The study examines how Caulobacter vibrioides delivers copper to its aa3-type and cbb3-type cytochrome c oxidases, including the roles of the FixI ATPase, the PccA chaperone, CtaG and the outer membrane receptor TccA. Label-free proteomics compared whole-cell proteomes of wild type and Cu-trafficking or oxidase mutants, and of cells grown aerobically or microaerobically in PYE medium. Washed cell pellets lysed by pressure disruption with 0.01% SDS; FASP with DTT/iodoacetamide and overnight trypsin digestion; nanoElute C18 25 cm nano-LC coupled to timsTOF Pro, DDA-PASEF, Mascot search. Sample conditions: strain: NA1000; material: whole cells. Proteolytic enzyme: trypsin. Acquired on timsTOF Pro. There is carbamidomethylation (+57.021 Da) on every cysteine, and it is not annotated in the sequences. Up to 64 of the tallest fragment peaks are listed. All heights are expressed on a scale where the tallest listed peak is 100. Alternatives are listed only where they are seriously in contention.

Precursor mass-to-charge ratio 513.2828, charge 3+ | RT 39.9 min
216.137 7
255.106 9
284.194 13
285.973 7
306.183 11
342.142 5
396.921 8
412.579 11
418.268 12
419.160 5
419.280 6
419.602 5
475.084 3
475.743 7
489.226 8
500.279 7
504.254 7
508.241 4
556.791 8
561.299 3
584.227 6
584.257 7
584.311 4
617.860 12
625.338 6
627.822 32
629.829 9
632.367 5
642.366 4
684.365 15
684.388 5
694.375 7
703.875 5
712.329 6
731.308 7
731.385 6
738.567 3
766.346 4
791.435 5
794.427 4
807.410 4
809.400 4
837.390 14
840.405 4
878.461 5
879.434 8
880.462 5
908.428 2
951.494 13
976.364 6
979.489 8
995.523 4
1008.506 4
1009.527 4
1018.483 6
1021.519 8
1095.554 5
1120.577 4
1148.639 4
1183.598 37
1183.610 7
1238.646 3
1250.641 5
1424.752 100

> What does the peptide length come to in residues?
14 residues.

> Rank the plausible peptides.
LGLAADRFFEIASK
Certainty: 99%

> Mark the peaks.
y13 (1424.752), y11(2+) (627.822), y12(2+) (684.365), b3 (284.194), y4 (418.268), y9(2+) (556.791), y6 (694.375), y2-H2O (216.137), y10 (1183.610), y9-NH3 (1095.554), y13-H2O(2+) (703.875), b10 (1120.577)

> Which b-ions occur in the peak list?
b3 and b10.

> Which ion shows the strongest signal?
m/z 1424.752: y13, the last 13 residues (GLAADRFFEIASK), charge 1+.

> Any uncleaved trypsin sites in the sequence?
1, after R7.